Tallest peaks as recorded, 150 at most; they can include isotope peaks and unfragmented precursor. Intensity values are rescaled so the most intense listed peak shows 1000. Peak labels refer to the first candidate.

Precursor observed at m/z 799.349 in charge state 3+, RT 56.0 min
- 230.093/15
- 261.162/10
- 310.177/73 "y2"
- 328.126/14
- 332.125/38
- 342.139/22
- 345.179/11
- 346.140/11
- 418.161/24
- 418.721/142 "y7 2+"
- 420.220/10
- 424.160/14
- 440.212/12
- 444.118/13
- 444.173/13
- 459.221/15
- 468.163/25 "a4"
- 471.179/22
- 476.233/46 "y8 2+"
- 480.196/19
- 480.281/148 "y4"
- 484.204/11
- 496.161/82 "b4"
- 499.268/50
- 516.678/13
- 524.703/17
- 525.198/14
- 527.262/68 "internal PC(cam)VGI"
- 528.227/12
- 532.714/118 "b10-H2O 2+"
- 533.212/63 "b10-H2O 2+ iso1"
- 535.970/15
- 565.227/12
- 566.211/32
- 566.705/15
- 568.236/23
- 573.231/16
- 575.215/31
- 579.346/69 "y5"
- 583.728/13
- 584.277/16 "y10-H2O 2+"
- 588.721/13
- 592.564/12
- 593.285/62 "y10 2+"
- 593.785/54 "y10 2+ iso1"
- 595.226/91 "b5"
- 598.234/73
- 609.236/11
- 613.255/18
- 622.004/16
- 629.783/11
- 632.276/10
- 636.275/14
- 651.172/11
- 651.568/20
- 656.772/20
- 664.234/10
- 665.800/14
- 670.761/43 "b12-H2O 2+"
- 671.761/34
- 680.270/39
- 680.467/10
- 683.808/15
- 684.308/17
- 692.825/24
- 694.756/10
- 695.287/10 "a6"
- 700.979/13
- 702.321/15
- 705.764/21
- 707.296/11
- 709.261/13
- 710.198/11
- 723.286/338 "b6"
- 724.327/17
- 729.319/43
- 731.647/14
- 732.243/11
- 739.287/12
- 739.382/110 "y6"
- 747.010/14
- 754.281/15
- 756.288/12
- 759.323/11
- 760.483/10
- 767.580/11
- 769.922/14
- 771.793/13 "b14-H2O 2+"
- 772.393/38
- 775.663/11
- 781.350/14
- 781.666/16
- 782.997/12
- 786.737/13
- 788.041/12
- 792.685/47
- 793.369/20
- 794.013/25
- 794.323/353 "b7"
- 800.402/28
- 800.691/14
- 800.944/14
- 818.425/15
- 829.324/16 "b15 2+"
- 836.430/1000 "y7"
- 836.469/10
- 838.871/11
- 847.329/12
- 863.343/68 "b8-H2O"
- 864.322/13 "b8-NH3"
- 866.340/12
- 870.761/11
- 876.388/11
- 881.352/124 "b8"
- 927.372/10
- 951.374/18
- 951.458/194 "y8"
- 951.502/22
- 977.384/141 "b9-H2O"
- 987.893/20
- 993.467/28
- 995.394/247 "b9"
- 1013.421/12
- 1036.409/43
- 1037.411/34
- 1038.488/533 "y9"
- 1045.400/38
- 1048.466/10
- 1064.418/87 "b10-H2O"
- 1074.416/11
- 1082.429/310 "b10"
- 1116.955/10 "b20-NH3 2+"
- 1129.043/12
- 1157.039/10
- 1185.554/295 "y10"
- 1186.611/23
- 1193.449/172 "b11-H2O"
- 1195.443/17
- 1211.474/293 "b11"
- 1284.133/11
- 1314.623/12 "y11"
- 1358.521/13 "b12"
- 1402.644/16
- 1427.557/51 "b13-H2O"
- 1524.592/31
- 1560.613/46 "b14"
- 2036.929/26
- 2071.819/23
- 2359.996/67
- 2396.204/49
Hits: {"(pyro)-QSC(cam)HVQASNSEFSDPC(cam)VGIYK": "near certain, 99%"}
Modifications: cyclisation to pyroglutamate on the N-terminus, carbamidomethylation on C3 and carbamidomethylation on C16
Elemental formula: C101H150N28O36S2
Theoretical neutral mass: 2395.0209 Da
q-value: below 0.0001
Protein match: Rhamnose-binding lectin (LOC113040883, A0A6P6JAL9)
Residues: 434-454
Residues the ladder does not order: Q1-H4, G18-I19, Y20-K21

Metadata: Proteins were proteolysed with trypsin. Instrument used: timsTOF Pro.